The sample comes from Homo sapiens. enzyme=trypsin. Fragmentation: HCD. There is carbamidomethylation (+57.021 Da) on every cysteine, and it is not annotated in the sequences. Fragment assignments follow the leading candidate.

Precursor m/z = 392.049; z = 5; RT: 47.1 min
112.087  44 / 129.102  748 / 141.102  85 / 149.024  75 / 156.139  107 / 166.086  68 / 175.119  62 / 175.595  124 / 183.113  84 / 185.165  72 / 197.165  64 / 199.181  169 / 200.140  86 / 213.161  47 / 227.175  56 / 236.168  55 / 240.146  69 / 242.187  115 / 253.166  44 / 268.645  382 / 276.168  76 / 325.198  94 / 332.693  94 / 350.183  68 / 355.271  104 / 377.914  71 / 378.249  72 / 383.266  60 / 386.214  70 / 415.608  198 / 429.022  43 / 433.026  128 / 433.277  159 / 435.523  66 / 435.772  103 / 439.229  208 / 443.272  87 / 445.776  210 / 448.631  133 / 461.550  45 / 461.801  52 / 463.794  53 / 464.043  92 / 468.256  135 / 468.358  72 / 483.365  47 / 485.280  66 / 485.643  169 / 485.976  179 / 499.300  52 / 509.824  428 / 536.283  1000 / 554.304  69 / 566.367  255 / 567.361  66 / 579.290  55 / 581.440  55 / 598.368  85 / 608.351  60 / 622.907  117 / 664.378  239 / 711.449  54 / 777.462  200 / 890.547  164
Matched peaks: [(175.119, "y1 +R"), (276.168, "y2 +T"), (439.229, "y3 +Y"), (536.283, "y4 +P"), (268.645, "y4 2+"), (664.378, "y5 +K"), (332.693, "y5 2+"), (777.462, "y6 +I"), (890.547, "y7 +L"), (445.776, "y7 2+"), (509.824, "y8 2+ +K"), (566.367, "y9 2+ +I"), (377.914, "y9 3+"), (622.907, "y10 2+ +L"), (415.608, "y10 3+"), (448.631, "y11 3+ +V"), (485.280, "b4"), (468.256, "b4-NH3"), (200.140, "a2"), (185.165, "internal-VL-CO"), (199.181, "internal-LI-CO"), (213.161, "internal-VL"), (227.175, "internal-LI"), (242.187, "internal-IK"), (355.271, "internal-LIK"), (386.214, "internal-RTQ"), (468.358, "internal-LIKL"), (483.365, "internal-KLIK"), (499.300, "internal-IRTQ"), (112.087, "R-NH3 immonium"), (378.249, "y9 3+ 13C")]
Suggested sequence: NIRTQVLIKLIKPYTR (near certain)
Theoretical neutral mass: 1955.2044 Da | Share of listed intensity explained: 60% | Protein's organism: Homo sapiens | Precursor neutral mass: 1955.209 Da